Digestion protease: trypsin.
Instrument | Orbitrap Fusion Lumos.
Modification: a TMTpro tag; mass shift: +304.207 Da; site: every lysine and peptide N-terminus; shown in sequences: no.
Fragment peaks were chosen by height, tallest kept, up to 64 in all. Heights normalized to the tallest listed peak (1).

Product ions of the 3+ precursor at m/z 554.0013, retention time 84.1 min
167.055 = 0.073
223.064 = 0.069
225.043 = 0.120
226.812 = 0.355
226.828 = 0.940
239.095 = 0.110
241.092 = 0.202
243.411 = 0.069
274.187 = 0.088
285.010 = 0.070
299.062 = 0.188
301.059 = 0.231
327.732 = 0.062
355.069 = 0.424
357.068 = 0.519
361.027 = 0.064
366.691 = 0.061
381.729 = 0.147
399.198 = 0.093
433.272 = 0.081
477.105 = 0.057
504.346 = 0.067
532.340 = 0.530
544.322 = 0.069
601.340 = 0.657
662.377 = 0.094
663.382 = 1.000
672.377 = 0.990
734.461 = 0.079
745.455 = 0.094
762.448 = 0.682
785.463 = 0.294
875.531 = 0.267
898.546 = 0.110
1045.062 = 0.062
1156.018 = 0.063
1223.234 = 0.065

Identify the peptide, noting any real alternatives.
AGVMVLIAGGNVVR
Est. probability: 99%
Lower-ranked matches: n/a

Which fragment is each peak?
b4+ = 663.382 | y7+ = 672.377 | b5+ = 762.448 | y6+ = 601.340 | b3+ = 532.340 | y8+ = 785.463 | b6+ = 875.531 | y9+ = 898.546 | y2+ = 274.187 | b2+ = 433.272 | y5+ = 544.322 | a3+ = 504.346

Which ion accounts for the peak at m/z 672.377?
The peak at m/z 672.377 is the ion y7+, which here means the last 7 residues (AGGNVVR), charge 1+.

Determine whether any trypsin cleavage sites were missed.
No missed cleavages.

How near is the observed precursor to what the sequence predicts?
The calculated value is m/z 554.0015, and the resulting error is -0.3 ppm.

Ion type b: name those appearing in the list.
b2, b3, b4, b5 and b6.